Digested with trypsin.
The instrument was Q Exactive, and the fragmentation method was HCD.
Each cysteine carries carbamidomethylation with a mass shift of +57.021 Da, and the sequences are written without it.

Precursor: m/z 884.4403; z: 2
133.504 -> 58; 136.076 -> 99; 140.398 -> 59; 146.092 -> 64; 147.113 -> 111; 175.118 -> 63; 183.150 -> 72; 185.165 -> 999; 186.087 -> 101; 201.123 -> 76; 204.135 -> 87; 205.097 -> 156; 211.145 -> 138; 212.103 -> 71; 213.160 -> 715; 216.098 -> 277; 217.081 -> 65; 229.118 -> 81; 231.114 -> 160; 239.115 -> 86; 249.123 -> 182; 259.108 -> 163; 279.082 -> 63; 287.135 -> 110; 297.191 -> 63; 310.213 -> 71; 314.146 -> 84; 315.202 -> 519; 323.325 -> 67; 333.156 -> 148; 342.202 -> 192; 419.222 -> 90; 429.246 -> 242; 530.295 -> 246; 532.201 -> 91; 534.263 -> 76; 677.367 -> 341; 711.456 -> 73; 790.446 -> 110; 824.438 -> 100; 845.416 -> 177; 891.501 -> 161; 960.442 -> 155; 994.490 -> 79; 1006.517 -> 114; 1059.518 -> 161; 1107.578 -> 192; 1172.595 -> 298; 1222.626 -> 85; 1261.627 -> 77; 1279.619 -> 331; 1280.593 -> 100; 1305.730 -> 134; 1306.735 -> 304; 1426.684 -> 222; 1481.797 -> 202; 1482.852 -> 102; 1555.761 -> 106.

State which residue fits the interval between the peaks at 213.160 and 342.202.
The two peaks differ by 129.042; this matches glutamate (E), residue mass 129.043.

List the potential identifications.
LVEFGDTDTLFTNPAK
Posterior probability: 99%
Alternatives: -

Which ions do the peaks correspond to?
147.11 → y1
315.20 → y3
429.25 → y4
530.30 → y5
677.37 → y6
790.45 → y7
891.50 → y8
1006.52 → y9
1107.58 → y10
1279.62 → y12
1426.68 → y13
213.16 → b2
342.20 → b3
201.12 → y2-NH3
297.19 → y3-H2O
185.17 → a2
205.10 → int FG
212.10 → int NP
216.10 → int TN
217.08 → int DT
229.12 → int VE
231.11 → int FT-H2O
249.12 → int FT

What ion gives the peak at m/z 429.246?
m/z 429.246 is labelled y4, which refers to the last 4 residues (NPAK), charge 1+.

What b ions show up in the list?
b2 and b3.

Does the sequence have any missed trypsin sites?
None were missed.